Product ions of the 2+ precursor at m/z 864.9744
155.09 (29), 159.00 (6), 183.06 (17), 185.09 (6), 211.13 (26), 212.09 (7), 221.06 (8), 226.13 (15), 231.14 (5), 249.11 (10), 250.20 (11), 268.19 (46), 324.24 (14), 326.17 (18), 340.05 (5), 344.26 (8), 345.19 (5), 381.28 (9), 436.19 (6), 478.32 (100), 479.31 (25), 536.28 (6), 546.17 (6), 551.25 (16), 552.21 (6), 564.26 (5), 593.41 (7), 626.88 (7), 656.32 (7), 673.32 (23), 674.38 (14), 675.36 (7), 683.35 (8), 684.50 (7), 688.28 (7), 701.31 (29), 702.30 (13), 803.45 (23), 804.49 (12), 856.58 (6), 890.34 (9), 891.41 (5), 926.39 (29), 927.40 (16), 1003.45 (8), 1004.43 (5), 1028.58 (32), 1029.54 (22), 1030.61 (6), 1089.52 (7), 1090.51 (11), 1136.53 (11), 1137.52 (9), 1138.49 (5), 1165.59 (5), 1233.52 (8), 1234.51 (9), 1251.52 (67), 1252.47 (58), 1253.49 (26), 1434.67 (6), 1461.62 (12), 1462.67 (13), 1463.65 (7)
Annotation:
m/z 478.32: y4
m/z 1251.52: b11
m/z 1252.47: b11 isotope
m/z 268.19: y2
m/z 1028.58: y9
m/z 701.31: b6
m/z 155.09: y1
m/z 926.39: b8
m/z 479.31: y4 isotope
m/z 803.45: y7
m/z 673.32: a6
m/z 1029.54: y9 isotope
m/z 927.40: b8 isotope
m/z 702.30: b6 isotope
m/z 1461.62: b13
m/z 804.49: y7 isotope
m/z 250.20: y2-H2O
m/z 1136.53: b10
m/z 249.11: b2
m/z 1137.52: b10 isotope
m/z 1234.51: b11-NH3
m/z 381.28: y3
m/z 344.26: b3-H2O
m/z 221.06: a2
m/z 683.35: b6-H2O
m/z 1233.52: b11-H2O
m/z 593.41: y5
m/z 546.17: b5-H2O
m/z 536.28: a5
m/z 564.26: b5
m/z 231.14: b2-H2O
m/z 1165.59: y10
Best hit: FTISDHPQPIDPLLK[+8.0142]
Assignment confidence: very strong
Could also be: -
Elemental formula: C74[13C]6H125N17[15N]2O23 | Calculated monoisotopic mass: 1727.9338 Da | Explained intensity: 68% | Bonds covered: 9 of 14 | Protein's organism: Homo sapiens | Stretches of unproven order: F1-T2, I3-D5, P7-Q8, P9-I10

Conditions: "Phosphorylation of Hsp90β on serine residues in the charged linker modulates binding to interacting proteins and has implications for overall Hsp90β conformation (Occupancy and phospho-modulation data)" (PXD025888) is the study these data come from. The sample was taken from Homo sapiens. The data come from Orbitrap Fusion. Fragment masses are of low resolution, good to about 0.5 m/z.